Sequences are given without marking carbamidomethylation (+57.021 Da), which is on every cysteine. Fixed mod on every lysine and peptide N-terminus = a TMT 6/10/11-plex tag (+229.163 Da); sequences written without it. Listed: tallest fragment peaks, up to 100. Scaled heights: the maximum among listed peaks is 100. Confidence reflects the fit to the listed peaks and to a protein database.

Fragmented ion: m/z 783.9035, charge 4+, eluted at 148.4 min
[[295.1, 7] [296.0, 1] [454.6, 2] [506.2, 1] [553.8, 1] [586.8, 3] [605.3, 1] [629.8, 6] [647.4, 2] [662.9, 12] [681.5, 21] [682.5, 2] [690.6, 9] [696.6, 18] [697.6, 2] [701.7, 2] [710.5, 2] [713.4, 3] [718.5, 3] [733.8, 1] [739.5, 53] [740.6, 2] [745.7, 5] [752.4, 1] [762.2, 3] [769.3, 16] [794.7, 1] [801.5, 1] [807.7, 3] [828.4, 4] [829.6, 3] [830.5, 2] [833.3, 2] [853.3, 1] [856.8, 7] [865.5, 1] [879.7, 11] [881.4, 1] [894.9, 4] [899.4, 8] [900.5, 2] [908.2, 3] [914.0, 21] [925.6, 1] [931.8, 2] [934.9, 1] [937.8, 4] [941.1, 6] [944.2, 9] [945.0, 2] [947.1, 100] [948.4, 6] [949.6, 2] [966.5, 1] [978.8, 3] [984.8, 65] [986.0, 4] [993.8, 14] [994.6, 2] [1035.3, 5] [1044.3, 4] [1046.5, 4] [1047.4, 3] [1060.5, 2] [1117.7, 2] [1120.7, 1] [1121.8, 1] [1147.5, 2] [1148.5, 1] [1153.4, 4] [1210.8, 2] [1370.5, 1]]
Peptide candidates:
* FENAAAGNKPEAVEVTFADFDGVLY (99%)
Mods: only the fixed ones
Monoisotopic mass: 3131.5857 Da
Precursor error: -0.3 ppm
Bonds covered: 9 of 24
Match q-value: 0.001
Source protein: Actin-related protein 2/3 complex subunit 2 (ARPC2, O15144)
Location: 19-43
Organism: Homo sapiens
Precursor neutral mass: 3131.585 Da
Residues the ladder does not order: F1-K9, P10-V13, F20-V23, L24-Y25
Marked peaks: 984.8 (b15-H2O^2) | 681.5 (b9^2) | 993.8 (b15^2) | 879.7 (b13^2) | 944.2 (b14^2) | 899.4 (y8) | 295.1 (y2) | 1044.3 (b16^2) | 1153.4 (b18^2) | 1046.5 (y9) | 828.4 (y7) | 713.4 (y6) | 1047.4 (y9+i) | 900.5 (y8+i)

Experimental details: The sample material stems from Homo sapiens. Sample details: fraction: 5. The peptides result from digestion with trypsin. The mass spectrometer used was Orbitrap Fusion Lumos, with CID as the fragmentation method. Expect fragment mass errors of up to 0.5 m/z.